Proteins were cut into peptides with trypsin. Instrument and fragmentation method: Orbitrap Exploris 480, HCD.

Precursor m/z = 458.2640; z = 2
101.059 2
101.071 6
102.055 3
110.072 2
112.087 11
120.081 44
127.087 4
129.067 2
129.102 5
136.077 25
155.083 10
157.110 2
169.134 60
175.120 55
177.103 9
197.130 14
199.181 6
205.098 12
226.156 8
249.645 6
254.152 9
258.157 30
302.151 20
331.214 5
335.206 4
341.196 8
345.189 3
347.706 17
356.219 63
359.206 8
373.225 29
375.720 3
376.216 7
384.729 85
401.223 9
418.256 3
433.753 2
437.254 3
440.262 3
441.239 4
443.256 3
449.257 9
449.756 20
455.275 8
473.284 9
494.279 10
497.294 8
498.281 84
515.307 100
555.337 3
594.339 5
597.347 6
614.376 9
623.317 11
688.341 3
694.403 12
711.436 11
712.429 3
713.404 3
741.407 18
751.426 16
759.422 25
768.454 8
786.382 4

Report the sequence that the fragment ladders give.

Converting the precursor at m/z 458.2640 (2+) to neutral mass gives 914.513 Da.

y ions read from the C-terminal end; the starting point is water plus a proton (19.018):
y1 175.120: +156.102 = R
y3 418.256: +243.136 = a gap consistent with D + K, or R + S
y4 515.307: +97.051 = P
y5 614.376: +99.069 = V
y6 711.436: +97.060 = P
y7 768.454: +57.018 = G
End of the y ladder to MH+: 147.07 = F

The b ladder begins at 1.007 (a proton) and is read from the N-terminus:
b2 205.098: +204.091 = a gap consistent with F + G
b3 302.151: +97.053 = P
b4 401.223: +99.072 = V
b? 741.407: +340.184 = a stretch that the mass alone does not identify
The last b ion falls 156.10 short of MH+ minus water, which corresponds to R

Partial sequence: FGPVP{243.136}R.

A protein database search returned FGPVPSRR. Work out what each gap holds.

243.136 = SR (calculated 243.133)
The peptide's calculated mass is 914.509 Da.

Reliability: secure
Fragment matches: 112.087: imm(R-NH3) | 120.081: imm(F) | 127.087: internal GP-CO | 155.083: internal GP | 157.110: y1-H2O | 169.134: internal PV-CO | 175.120: y1 | 177.103: a2 | 197.130: internal PV | 205.098: b2 | 249.645: y4-NH3++ | 254.152: internal GPV | 258.157: y4++ | 302.151: b3 | 341.196: internal PSR | 347.706: y6-NH3++ | 356.219: y6++ | 373.225: a4 | 375.720: y7-H2O++ | 376.216: y7-NH3++ | 384.729: y7++ | 401.223: b4 | 418.256: y3 | 440.262: internal VPSR | 449.257: parent-H2O++ | 449.756: parent-NH3++ | 497.294: y4-H2O | 515.307: y4 | 597.347: y5-NH3 | 614.376: y5 | 694.403: y6-NH3 | 711.436: y6 | 741.407: b7 | 751.426: y7-NH3 | 768.454: y7